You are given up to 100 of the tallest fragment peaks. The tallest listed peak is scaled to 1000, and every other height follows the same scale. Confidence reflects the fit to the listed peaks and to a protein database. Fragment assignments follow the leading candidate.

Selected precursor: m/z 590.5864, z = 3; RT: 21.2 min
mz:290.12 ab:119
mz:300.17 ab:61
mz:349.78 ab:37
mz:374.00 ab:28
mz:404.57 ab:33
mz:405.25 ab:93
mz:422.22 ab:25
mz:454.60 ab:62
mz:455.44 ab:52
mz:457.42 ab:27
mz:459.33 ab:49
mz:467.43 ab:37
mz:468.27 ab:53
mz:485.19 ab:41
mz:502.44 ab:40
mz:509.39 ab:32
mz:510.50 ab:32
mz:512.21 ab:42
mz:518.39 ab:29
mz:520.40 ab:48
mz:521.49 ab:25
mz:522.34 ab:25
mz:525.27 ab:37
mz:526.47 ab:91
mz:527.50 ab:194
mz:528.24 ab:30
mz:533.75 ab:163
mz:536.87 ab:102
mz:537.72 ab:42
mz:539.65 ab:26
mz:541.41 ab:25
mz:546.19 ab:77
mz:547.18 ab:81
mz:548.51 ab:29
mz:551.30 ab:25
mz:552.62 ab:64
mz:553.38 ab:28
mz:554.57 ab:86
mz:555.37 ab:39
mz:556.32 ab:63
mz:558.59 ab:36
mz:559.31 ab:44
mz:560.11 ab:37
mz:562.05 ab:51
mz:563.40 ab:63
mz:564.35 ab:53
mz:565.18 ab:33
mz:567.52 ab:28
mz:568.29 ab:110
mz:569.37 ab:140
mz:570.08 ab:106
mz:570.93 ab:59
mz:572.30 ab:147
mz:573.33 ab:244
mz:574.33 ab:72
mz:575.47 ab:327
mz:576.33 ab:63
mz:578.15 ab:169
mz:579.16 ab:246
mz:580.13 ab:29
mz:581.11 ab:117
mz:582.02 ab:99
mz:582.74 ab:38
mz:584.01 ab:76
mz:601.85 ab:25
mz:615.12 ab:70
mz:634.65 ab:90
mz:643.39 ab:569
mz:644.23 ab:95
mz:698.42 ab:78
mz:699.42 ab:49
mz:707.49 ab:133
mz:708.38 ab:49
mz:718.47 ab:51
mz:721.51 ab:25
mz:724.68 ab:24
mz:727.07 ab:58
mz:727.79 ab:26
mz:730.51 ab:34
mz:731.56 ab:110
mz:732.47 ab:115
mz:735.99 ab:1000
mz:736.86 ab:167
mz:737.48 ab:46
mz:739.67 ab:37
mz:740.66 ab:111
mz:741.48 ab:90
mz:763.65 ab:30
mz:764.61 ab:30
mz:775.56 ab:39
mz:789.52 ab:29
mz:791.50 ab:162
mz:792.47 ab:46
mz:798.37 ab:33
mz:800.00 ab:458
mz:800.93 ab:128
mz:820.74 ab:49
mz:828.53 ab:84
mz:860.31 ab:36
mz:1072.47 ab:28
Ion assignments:
- 290.12: y2 +DR
- 405.25: y3 +D
- 568.29: y4 +Y
- 860.31: y6 +EY
- 1072.47: y8 +PD
- 536.87: y8++
- 643.39: y10++ +GR
- 707.49: y11++ +Q
- 735.99: y12++ +G
- 800.00: y13++ +Q
- 533.75: y13+++
- 828.53: y14++ +G
- 300.17: b3 +[Carbamidomethyl]-GGQ
- 485.19: b5 +GQ
- 740.66: b13++
Interpretation: [Carbamidomethyl]-GGQGQGRPDEYYDDR
Est. probability: 80%
Other possibilities: another sequence or form, probability 20%

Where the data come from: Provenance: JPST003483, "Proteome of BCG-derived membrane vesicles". The sample under study is from Mycobacterium tuberculosis variant bovis BCG. Conditions of this sample: strain: BCG; material: membrane vesicles; extract: SDS-PAGE in-gel tryptic digest. Enzyme used for proteolysis: trypsin. Run on LTQ Orbitrap Velos Pro. The fragment scans are low resolution (about ±0.5 m/z).